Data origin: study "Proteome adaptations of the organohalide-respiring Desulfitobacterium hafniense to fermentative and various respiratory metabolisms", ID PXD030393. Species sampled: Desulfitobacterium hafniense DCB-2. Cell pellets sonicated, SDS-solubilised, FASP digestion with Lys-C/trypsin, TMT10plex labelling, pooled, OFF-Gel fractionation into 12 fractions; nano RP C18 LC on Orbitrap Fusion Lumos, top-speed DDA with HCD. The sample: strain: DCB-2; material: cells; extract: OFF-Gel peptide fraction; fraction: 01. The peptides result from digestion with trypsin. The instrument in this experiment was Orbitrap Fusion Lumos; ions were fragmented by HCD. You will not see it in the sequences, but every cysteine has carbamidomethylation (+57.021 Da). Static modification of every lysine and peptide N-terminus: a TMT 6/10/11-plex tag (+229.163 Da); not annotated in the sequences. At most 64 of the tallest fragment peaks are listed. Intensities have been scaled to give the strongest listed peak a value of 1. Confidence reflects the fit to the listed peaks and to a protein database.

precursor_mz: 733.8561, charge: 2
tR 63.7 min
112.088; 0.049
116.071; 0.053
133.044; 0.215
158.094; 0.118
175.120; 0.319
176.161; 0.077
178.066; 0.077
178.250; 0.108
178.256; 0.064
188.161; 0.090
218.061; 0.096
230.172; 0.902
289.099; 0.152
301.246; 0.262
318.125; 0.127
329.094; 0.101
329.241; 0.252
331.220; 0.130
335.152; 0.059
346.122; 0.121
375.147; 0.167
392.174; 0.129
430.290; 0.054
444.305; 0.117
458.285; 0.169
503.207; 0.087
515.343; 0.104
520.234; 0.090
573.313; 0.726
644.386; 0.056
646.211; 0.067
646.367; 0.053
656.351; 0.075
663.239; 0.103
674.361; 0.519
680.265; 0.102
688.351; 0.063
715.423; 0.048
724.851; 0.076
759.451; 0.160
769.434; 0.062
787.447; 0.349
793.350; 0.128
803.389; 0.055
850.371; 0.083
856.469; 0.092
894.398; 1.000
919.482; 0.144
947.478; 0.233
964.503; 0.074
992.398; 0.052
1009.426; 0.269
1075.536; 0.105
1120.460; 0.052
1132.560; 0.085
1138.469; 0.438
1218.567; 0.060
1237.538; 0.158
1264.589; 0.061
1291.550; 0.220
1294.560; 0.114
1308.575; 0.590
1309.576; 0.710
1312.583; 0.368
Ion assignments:
175.12  y1 +R
335.15  y2 +C
392.17  y3 +G
520.23  y4 +Q
680.27  y5 +C
793.35  y6 +L
894.40  y7 +T
1009.43  y8 +D
1138.47  y9 +E
329.24  b1 +V
458.29  b2 +E
573.31  b3 +D
674.36  b4 +T
787.45  b5 +L
947.48  b6 +C
1075.54  b7 +Q
1132.56  b8 +G
158.09  y1-NH3
318.13  y2-NH3
375.15  y3-NH3
503.21  y4-NH3
663.24  y5-NH3
992.40  y8-NH3
1120.46  y9-H2O
656.35  b4-H2O
769.43  b5-H2O
301.25  a1
430.29  a2
646.37  a4
759.45  a5
919.48  a6
724.85  parent-H2O++
218.06  internal GC
289.10  internal CQ
346.12  internal CQG
112.09  imm(R-NH3)
133.04  imm(C(cam))
230.17  tag ion
Peptide matches: {"VEDTLCQGCR": "99%"}
Molecular formula: C55[13C]4H100N17[15N]O21S2; Calculated monoisotopic mass: 1465.6856 Da; Precursor error: +8.2 ppm; Bond coverage: 9 of 9; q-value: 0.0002; Order not shown by the fragments: none